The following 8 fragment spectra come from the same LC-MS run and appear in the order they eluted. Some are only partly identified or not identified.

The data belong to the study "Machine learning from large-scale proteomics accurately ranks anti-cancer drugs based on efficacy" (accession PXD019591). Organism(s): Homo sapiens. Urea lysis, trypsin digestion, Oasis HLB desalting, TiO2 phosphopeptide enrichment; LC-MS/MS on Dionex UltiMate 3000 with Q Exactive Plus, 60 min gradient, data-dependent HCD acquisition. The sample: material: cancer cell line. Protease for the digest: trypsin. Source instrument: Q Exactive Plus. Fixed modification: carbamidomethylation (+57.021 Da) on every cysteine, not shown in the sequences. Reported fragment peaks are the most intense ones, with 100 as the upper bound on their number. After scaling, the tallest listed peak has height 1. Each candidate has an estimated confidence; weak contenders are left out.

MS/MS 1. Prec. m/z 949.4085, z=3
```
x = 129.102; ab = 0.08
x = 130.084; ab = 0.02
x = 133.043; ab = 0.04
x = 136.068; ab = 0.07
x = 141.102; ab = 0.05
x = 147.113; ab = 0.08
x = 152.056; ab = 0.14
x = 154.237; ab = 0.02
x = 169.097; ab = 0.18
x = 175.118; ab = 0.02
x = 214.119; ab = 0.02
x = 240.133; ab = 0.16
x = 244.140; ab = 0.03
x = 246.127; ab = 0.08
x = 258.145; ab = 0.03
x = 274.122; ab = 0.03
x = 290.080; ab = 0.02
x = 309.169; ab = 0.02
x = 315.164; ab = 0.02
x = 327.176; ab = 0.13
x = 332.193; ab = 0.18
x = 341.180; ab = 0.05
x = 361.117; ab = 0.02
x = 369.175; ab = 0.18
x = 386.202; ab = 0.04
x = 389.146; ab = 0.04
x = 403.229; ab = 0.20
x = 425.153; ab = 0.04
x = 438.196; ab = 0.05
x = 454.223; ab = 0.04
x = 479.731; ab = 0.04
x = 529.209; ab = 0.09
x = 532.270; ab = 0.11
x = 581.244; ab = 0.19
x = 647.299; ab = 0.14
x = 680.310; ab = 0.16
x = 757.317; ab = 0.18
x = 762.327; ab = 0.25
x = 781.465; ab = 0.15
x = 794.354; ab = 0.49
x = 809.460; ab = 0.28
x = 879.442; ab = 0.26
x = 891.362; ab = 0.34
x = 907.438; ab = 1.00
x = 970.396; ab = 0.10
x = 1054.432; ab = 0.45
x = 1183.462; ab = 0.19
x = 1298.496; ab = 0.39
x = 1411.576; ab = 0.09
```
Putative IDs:
* RST[Phospho]GVVNIPAAECLDEYEDDEAGQK (0.65)
* RS[Phospho]TGVVNIPAAECLDEYEDDEAGQK (0.35)
The site of the modification is ambiguous.
Explained peaks under the best match:
129.102	y1-H2O
130.084	y1-NH3
133.043	immonium C(cam)
141.102	PA-CO internal
147.113	y1
169.097	PA internal
214.119	VN internal
240.133	PAA internal
244.140	b2
246.127	CL-CO internal
258.145	y2-NH3
274.122	CL internal
290.080	EC internal
315.164	y3-NH3
327.176	b3-H3PO4
332.193	y3
361.117	AEC internal
369.175	PAAE internal
386.202	y4-NH3
389.146	CLD internal
403.229	y4
425.153	b3
454.223	b8^2
529.209	PAAEC internal
532.270	y5
581.244	b5
647.299	y6
680.310	b6
762.327	y7
794.354	b7
809.460	b8-H3PO4
879.442	a8
891.362	y8
907.438	b8
970.396	y17^2
1054.432	y9
1183.462	y10
1298.496	y11
1411.576	y12

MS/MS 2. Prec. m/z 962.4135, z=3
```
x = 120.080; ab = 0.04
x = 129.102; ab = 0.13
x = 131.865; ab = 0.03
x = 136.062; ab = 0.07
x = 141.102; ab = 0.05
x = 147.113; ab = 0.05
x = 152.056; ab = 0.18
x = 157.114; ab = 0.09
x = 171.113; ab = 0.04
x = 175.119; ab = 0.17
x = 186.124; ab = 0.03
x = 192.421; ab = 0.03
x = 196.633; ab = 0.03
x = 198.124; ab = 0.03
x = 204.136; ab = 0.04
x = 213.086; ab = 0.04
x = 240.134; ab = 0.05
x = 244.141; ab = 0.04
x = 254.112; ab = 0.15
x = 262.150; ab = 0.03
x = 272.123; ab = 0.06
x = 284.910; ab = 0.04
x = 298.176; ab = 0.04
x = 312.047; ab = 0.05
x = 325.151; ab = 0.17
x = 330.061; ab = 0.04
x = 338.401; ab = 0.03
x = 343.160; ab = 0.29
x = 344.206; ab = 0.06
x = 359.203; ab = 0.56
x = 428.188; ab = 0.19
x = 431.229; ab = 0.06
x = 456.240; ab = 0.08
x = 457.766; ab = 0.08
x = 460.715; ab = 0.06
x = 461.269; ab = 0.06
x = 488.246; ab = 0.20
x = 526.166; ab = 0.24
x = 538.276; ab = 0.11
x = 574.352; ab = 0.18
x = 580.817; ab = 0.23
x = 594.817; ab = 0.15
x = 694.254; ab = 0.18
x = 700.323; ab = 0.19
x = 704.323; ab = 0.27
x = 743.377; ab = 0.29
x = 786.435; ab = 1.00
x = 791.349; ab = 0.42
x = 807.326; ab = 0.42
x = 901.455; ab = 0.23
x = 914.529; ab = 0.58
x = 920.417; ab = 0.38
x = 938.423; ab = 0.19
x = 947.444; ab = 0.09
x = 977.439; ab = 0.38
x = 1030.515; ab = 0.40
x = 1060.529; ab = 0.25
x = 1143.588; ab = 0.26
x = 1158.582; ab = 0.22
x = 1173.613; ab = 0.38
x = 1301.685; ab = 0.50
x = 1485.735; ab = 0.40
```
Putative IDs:
* RSS[Phospho]DPALIGLSTSVS[Phospho]DSNFSSEEPSR (0.30)
* RSS[Phospho]DPALIGLSTSVSDS[Phospho]NFSSEEPSR (0.25)
* RSS[Phospho]DPALIGLSTS[Phospho]VSDSNFSSEEPSR (0.10)
* RSS[Phospho]DPALIGLS[Phospho]TSVSDSNFSSEEPSR (0.10)
The site of the modification is ambiguous.
Explained peaks under the best match:
120.080	immonium F
175.119	y1
244.141	b2
262.150	y2
359.203	y3
428.188	b4-H3PO4
460.715	b8^2
488.246	y4
526.166	b4
694.254	b6
704.323	y6
791.349	y7
807.326	b7
920.417	b8
938.423	y8
977.439	b9

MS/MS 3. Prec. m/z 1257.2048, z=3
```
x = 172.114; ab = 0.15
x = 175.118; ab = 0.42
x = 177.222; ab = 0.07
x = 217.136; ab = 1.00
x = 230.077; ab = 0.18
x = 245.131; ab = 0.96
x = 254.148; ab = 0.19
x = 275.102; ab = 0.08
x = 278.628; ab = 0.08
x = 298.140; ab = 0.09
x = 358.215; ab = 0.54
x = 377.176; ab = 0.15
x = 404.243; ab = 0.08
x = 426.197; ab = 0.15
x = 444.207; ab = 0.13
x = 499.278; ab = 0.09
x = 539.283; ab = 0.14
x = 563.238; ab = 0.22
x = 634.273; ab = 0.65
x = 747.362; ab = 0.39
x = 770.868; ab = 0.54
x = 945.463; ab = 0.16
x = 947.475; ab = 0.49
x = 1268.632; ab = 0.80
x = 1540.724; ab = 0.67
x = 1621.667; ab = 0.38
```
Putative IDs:
* MLLASTSSCAS[Phospho]DDFDQASYVGTNPSHSLLAGESDR (0.20)
* MLLASTS[Phospho]SCASDDFDQASYVGTNPSHSLLAGESDR (0.20)
* MLLASTSS[Phospho]CASDDFDQASYVGTNPSHSLLAGESDR (0.20)
* MLLAS[Phospho]TSSCASDDFDQASYVGTNPSHSLLAGESDR (0.15)
The site of the modification is ambiguous.
Explained peaks under the best match:
175.118	y1
217.136	a2
245.131	b2
358.215	b3
377.176	y3
563.238	y5
634.273	y6
747.362	y7
770.868	y15^2
945.463	y18^2
947.475	y9
1268.632	y12
1540.724	y15

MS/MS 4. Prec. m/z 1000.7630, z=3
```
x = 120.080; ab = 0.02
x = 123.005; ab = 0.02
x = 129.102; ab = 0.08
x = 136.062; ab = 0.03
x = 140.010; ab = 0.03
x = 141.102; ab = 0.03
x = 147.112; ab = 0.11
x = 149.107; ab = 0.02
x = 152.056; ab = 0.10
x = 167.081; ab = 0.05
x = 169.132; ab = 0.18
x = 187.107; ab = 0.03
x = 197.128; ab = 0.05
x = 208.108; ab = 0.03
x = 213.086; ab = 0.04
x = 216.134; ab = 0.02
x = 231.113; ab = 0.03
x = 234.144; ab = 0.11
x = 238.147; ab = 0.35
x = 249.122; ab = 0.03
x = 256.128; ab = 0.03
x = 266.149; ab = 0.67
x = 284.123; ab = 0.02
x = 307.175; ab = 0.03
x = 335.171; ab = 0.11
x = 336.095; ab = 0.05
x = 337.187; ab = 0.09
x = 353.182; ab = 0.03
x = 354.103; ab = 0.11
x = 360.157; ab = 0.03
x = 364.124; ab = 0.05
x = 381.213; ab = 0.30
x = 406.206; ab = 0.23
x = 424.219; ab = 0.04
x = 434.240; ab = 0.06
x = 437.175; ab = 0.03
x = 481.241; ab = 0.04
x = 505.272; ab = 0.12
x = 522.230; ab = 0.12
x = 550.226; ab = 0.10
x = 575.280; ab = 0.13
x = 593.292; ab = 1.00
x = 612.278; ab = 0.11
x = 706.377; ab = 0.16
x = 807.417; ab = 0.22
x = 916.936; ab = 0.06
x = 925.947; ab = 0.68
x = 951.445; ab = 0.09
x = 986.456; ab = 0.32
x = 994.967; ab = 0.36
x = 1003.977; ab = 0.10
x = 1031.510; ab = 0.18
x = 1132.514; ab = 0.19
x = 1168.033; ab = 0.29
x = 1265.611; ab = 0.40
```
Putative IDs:
* VSS[Phospho]PVASGMSS[Phospho]PSGGSTVSFSHTLPDFSK (0.65)
* VSS[Phospho]PVASGMS[Phospho]SPSGGSTVSFSHTLPDFSK (0.20)
The site of the modification is ambiguous.
Explained peaks under the best match:
120.080	immonium F
129.102	y1-H2O
147.112	y1
169.132	PV-CO internal
187.107	b2
197.128	PV internal
213.086	PD internal
216.134	y2-H2O
234.144	y2
256.128	b3-H3PO4
336.095	b3-H2O
353.182	b4-H3PO4
354.103	b3
360.157	PDF internal
364.124	S[Phospho]PV internal
381.213	y3
522.230	a5
550.226	b5
575.280	y5-H2O
593.292	y5
706.377	y6
807.417	y7
916.936	y18-H2O^2
925.947	y18^2
1003.977	y20-H3PO4^2
1031.510	y9
1265.611	y11

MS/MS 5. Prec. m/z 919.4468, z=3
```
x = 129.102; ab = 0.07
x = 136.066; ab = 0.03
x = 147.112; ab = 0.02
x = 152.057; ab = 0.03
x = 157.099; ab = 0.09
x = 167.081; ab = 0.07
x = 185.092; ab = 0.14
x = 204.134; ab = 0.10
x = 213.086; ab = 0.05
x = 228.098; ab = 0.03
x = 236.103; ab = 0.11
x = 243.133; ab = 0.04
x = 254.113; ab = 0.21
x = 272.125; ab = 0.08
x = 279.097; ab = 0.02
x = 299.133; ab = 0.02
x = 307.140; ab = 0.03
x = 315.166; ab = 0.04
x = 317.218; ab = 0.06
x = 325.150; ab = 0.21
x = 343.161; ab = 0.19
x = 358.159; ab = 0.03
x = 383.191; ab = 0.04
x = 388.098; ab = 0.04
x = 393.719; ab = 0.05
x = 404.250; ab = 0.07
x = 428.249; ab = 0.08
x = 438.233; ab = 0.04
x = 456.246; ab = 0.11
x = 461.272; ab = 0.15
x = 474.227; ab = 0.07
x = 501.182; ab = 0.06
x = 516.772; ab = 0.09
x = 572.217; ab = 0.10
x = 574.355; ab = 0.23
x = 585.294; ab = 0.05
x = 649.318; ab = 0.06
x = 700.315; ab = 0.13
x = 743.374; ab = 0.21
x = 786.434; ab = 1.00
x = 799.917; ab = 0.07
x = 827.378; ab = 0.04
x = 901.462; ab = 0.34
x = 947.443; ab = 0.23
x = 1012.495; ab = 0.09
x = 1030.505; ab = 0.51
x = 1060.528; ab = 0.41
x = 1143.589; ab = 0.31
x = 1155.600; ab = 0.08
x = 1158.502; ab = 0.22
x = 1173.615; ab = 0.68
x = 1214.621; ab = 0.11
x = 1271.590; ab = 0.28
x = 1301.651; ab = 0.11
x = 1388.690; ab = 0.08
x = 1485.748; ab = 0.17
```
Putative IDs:
* KYDLES[Phospho]ASAILPSSAIEDPDLGSLGK (0.50)
* KYDLESAS[Phospho]AILPSSAIEDPDLGSLGK (0.45)
The site of the modification is ambiguous.
Explained peaks under the best match:
129.102	y1-H2O
147.112	y1
167.081	PS-H2O internal
185.092	PS internal
204.134	y2
213.086	DP internal
243.133	LE internal
254.113	PSS-H2O internal
272.125	PSS internal
279.097	YD internal
315.166	GSLG internal
317.218	y3
343.161	PSSA internal
358.159	DLE internal
383.191	PDLG internal
393.719	y8^2
404.250	y4
456.246	PSSAI internal
461.272	y5
474.227	b9-H3PO4^2
574.355	y6
649.318	b5
743.374	y15^2
786.434	y8
799.917	y16^2
901.462	y9
947.443	b9-H3PO4
1012.495	y10-H2O
1030.505	y10
1060.528	b10-H3PO4
1143.589	y11
1158.502	b10
1173.615	b11-H3PO4
1214.621	y12
1271.590	b11
1301.651	y13
1388.690	y14
1485.748	y15

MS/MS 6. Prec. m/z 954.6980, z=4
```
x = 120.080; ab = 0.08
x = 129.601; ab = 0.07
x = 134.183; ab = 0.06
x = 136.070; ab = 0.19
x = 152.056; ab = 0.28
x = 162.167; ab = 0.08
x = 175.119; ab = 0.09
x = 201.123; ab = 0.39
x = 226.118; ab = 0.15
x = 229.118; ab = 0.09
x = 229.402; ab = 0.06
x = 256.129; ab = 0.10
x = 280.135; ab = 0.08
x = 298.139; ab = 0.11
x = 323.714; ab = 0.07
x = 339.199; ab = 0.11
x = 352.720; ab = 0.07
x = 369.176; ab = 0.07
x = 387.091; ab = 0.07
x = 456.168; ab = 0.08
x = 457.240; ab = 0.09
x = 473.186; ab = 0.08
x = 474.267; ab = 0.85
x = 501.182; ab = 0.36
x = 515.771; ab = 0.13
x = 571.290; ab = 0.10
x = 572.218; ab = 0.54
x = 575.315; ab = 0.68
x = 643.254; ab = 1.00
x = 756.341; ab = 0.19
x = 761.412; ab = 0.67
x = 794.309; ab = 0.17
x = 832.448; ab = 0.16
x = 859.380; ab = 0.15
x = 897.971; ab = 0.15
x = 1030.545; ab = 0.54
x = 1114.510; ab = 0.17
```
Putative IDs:
* DISAQEGASPASLMAMGTTSPQLSLSSS[Phospho]PTASVTPTTR (0.25)
* DISAQEGASPASLMAMGTTS[Phospho]PQLSLSSSPTASVTPTTR (0.10)
* DISAQEGASPASLMAMGTTSPQLSLS[Phospho]SSPTASVTPTTR (0.10)
The site of the modification is ambiguous.
Explained peaks under the best match:
175.119	y1
201.123	a2
226.118	PQ internal
229.118	b2
256.129	ASP internal
298.139	b3-H2O
369.176	b4-H2O
457.240	y4-NH3
474.267	y4
571.290	PASLMA internal
575.315	y5
761.412	y7
832.448	y8
859.380	b9
1030.545	y10
1114.510	b12

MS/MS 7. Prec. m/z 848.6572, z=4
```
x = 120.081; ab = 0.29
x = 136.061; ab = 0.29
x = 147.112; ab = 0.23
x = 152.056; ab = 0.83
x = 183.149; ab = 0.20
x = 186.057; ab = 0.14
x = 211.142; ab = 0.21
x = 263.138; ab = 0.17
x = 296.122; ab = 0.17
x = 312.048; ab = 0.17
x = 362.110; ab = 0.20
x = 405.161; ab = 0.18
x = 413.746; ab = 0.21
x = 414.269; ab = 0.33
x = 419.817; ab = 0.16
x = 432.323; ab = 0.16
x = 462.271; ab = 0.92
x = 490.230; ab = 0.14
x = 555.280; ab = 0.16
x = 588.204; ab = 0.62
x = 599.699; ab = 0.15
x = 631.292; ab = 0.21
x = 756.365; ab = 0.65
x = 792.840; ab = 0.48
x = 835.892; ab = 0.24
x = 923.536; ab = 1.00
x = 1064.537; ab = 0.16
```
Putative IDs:
* IPPMLS[Phospho]PVHVQDSTDLAPPS[Phospho]PEPPMLAPVAK (0.40)
* IPPMLS[Phospho]PVHVQDS[Phospho]TDLAPPSPEPPMLAPVAK (0.05)
* IPPMLSPVHVQDS[Phospho]TDLAPPS[Phospho]PEPPMLAPVAK (0.05)
The site of the modification is ambiguous.
Explained peaks under the best match:
147.112	y1
183.149	a2
211.142	b2
362.110	PPS[Phospho] internal
413.746	y8^2
414.269	y4
462.271	y9^2
588.204	PPS[Phospho]PE internal
923.536	y9

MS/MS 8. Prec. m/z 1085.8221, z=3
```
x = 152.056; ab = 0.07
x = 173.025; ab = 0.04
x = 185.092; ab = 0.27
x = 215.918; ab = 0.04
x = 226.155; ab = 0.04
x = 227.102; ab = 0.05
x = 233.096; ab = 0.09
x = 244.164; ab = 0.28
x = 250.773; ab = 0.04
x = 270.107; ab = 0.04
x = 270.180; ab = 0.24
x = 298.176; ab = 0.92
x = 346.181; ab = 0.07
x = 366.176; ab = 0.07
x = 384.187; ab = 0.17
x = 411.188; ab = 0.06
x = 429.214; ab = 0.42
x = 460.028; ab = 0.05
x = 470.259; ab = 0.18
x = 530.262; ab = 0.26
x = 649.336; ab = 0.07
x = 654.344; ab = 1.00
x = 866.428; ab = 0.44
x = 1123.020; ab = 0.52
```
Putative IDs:
* [Acetyl]-AALMTPGTGAPPAPGDFSGEGS[Phospho]QGLPDPSPEPK (0.60)
* [Acetyl]-AALMTPGTGAPPAPGDFS[Phospho]GEGSQGLPDPSPEPK (0.25)
The site of the modification is ambiguous.
Explained peaks under the best match:
185.092	b2
226.155	y2-H2O
227.102	PE internal
233.096	MT internal
244.164	y2
270.107	PGD internal
270.180	a3
298.176	b3
346.181	LMT internal
384.187	PGTGA internal
411.188	PSPE internal
429.214	b4
470.259	y4
530.262	b5
654.344	y6
866.428	y8
1123.020	y23-H3PO4^2